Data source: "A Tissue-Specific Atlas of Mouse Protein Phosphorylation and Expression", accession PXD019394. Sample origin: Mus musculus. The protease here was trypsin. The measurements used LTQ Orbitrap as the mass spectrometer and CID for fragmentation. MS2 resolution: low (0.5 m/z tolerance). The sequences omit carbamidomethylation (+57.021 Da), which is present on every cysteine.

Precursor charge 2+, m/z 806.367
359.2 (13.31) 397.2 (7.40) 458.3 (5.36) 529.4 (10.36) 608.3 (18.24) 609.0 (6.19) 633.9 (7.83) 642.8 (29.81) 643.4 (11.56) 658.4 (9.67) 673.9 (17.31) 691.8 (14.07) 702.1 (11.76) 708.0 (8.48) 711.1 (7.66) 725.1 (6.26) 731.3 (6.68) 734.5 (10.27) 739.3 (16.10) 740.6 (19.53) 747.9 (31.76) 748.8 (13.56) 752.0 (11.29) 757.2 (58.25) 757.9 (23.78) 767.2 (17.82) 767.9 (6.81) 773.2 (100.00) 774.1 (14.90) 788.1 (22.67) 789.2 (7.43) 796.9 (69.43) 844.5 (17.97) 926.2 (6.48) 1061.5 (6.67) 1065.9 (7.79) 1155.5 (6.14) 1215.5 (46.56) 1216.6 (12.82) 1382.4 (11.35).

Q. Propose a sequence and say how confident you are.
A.
1. TQS[Phospho]PGGCSVEAVLAR, probability 0.99

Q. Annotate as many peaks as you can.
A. 359.2 (y(3)), 397.2 (b(3)), 458.3 (y(4)), 529.4 (y(5)), 608.3 (b(6)), 642.8 (y(13)-H3PO4++), 658.4 (y(6)), 691.8 (y(13)++), 739.3 (y(7)-H2O), 796.9 (p-H2O++), 844.5 (y(8)), 926.2 (a(9)), 1061.5 (y(10)), 1155.5 (b(12)-H3PO4), 1215.5 (y(12)), 1216.6 (y(12) isotope), 1382.4 (y(13))

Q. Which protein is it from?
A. Protein HEXIM2 (Hexim2, Q3TVI4), residues 73 to 87.

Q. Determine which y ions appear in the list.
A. y3, y4, y5, y6, y8, y10, y12 and y13.

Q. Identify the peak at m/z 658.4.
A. Peak m/z 658.4 -> y(6): the last 6 residues (EAVLAR), charge 1+.